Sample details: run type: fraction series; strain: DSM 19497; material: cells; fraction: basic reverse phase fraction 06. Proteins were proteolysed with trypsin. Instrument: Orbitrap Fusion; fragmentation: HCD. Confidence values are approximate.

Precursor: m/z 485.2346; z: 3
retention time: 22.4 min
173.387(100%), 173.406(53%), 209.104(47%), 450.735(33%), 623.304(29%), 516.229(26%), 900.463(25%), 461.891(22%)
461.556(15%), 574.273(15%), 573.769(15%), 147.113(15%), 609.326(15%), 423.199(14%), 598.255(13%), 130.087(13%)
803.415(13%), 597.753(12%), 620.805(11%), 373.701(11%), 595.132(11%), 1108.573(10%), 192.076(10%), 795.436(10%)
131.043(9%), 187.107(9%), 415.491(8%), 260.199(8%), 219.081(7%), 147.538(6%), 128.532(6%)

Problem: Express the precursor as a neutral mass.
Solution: 1452.682 Da; that is (m/z − 1.00728) times 3.

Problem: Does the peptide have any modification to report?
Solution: The answer is no.

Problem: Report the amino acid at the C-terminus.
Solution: Lysine, symbol K.

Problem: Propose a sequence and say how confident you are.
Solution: {"AHVDMPGHADYIK": "99%"}

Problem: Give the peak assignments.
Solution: 130.087 is y1-NH3, 147.113 is y1, 209.104 is b2, 260.199 is y2, 373.701 is y6++, 423.199 is b4, 450.735 is y8++, 461.556 is y12+++, 461.891 is y12+++ isotope, 516.229 is b10++, 573.769 is y10++, 574.273 is y10++ isotope, 597.753 is b11++, 598.255 is b11++ isotope, 609.326 is y5, 623.304 is y11++, 803.415 is y7, 900.463 is y8